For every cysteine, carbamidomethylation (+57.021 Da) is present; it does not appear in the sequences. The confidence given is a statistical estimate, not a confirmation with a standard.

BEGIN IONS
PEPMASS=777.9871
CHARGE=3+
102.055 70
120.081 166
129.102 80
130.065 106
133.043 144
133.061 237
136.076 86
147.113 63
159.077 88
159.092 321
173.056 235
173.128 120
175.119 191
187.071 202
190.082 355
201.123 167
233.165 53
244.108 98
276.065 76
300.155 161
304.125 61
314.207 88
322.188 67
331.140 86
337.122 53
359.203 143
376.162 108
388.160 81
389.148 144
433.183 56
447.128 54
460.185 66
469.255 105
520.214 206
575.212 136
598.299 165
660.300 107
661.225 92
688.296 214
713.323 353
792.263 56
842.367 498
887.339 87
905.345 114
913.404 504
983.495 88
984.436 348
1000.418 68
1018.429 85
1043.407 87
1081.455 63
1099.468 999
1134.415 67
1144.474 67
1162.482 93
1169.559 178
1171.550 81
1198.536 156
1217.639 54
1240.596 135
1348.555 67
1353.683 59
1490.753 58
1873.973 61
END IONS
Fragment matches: 1099.47 -> y9+, 913.40 -> y7+, 842.37 -> y6+, 713.32 -> y5+, 984.44 -> y8+, 173.06 -> internal-N[+0.9840]G, 688.30 -> b6+, 187.07 -> b2+, 175.12 -> y1+, 120.08 -> immonium F, 598.30 -> y4+, 300.16 -> b3+, 1198.54 -> y10+, 133.04 -> immonium C(cam), 389.15 -> internal-ICD, 575.21 -> b5+, 660.30 -> a6+, 469.26 -> y3+, 159.08 -> a2+, 276.07 -> internal-CD, 102.06 -> immonium E, 1134.42 -> b10+, 322.19 -> y2+, 460.19 -> b4+, 1081.46 -> y9-H2O+, 447.13 -> internal-N[+0.9840]GNC
Likeliest peptide: GEICDIN[+0.9840]GNCVDAAEDEFFR (prob. 80%); alternatively GEICDINGN[+0.9840]CVDAAEDEFFR (prob. 15%)

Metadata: organism=Nicotiana benthamiana. Sample details: material: leaf nuclear fractions and isolated Cajal bodies; extract: fluorescence-activated sorted nuclei and particles, crosslink reversed; method: label-free, Orbitrap Exploris 480, top20 HCD; pooled peak list. Proteins were digested with trypsin. Processing: isotope clusters collapsed and converted to charge 1; other peaks left as measured.